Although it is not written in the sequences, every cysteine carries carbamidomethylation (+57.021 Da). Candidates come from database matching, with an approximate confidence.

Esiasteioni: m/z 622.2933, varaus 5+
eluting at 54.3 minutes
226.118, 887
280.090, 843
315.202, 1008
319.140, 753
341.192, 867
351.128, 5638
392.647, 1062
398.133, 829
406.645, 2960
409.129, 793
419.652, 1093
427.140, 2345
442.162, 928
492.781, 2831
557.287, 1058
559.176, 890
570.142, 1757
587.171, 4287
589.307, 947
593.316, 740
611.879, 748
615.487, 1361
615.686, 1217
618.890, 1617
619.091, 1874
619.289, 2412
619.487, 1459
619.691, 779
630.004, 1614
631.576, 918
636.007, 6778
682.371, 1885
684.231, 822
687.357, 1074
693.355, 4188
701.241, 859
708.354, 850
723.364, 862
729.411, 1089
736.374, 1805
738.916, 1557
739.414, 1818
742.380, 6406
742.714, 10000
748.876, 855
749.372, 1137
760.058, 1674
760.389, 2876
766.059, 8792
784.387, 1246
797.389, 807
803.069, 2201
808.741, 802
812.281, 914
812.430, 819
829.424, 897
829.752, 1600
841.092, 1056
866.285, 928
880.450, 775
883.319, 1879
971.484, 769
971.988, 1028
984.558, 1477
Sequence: CEHCPQAFGDERELQRHLDLFQGHK (high)
Elemental formula: C132H199N43O41S2; Theoretical neutral mass: 3106.4250 Da; Precursor error: +1.6 ppm; Matched intensity: 55%; Source protein: Zinc finger protein 711 (ZNF711, Q9Y462); Protein's organism: Homo sapiens; Observed mass: 3106.430 Da; Stretches of unproven order: C1-H3, G9-D10, E11-D19, L20-Q22, G23-K25
What each peak is: 226.118 PQ internal | 341.192 y3 | 398.133 b6-NH3++ | 406.645 b6++ | 409.129 b3-H2O | 427.140 b3 | 442.162 b7++ | 559.176 a4 | 587.171 b4 | 618.890 parent-NH3^5 | 619.091 parent-NH3^5 M+1 | 619.289 parent-NH3^5 M+2 | 619.487 parent-NH3^5 M+3 | 636.007 y15+++ | 693.355 y17+++ | 729.411 y6 | 742.380 y18+++ | 742.714 y18+++ M+1 | 766.059 y19+++ | 808.741 y20+++ | 812.281 b6 | 841.092 y21+++ | 866.285 b7-NH3 | 883.319 b7

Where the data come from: Derived from Homo sapiens. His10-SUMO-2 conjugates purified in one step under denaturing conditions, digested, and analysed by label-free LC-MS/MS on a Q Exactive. Experimental condition: strain: U2OS; treatment: untreated; time: 0 h; extract: His10-SUMO-2 conjugate purification (denaturing). The protein sample was treated with trypsin for digestion. Fragmentation was carried out by HCD.